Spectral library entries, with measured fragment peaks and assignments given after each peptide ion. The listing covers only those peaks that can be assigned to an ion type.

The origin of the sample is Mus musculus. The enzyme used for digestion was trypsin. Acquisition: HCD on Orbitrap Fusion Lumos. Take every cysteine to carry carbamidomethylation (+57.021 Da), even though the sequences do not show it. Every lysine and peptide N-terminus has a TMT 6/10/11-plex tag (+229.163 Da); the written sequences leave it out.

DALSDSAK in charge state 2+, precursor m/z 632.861
* 230.170   100 (whole tag)
* 345.197   27 (b1)
* 376.276   65 (y1)
* 388.239   7 (a2)
* 416.234   19 (b2)
* 447.313   11 (y2)
* 501.323   6 (a3)
* 529.319   12 (b3)
* 534.345   30 (y3)
* 623.852   10 (p-H2O++)
* 649.372   8 (y4)
* 731.377   32 (b5)
* 736.406   17 (y5)
* 818.409   11 (b6)
* 849.487   11 (y6)
* 920.525   15 (y7)
ID confidence: 0.99

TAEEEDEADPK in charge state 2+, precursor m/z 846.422
* 230.170   17 (whole tag)
* 303.223   3 (a1)
* 331.218   6 (b1)
* 374.260   1 (a2)
* 376.276   6 (y1)
* 402.255   5 (b2)
* 473.329   100 (y2)
* 503.303   2 (a3)
* 531.298   9 (b3)
* 588.356   2 (y3)
* 632.346   3 (a4)
* 659.393   2 (y4)
* 660.341   7 (b4)
* 761.388   2 (a5)
* 788.436   3 (y5)
* 789.383   6 (b5)
* 837.418   2 (p-H2O++)
* 886.400   1 (b6-H2O)
* 903.463   1 (y6)
* 904.410   19 (b6)
* 1005.457   3 (a7)
* 1032.505   1 (y7)
* 1033.452   10 (b7)
* 1076.495   1 (a8)
* 1104.489   7 (b8)
* 1161.547   1 (y8)
* 1201.506   6 (b9-H2O)
* 1219.516   60 (b9)
* 1361.628   1 (y10)
ID confidence: 0.99

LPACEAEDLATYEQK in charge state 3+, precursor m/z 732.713
* 133.043   7 (Imm-C(cam))
* 136.076   60 (Imm-Y)
* 201.087   8 (int. EA)
* 230.170   55 (whole tag)
* 237.123   16 (int. TY-CO)
* 265.118   9 (int. TY)
* 290.081   8 (int. CE)
* 315.260   9 (a1)
* 316.114   8 (int. AED)
* 343.254   36 (b1)
* 376.276   88 (y1)
* 487.308   12 (y2-NH3)
* 504.335   47 (y2)
* 511.344   40 (b3)
* 615.367   12 (y3-H2O)
* 633.377   47 (y3)
* 643.380   7 (a4)
* 671.375   33 (b4)
* 772.423   9 (a5)
* 796.440   34 (y4)
* 800.417   53 (b5)
* 871.454   25 (b6)
* 897.488   38 (y5)
* 950.514   8 (y6-H2O)
* 968.525   21 (y6)
* 1000.496   12 (b7)
* 1115.523   100 (b8)
* 1228.609   10 (b9)
ID confidence: 0.99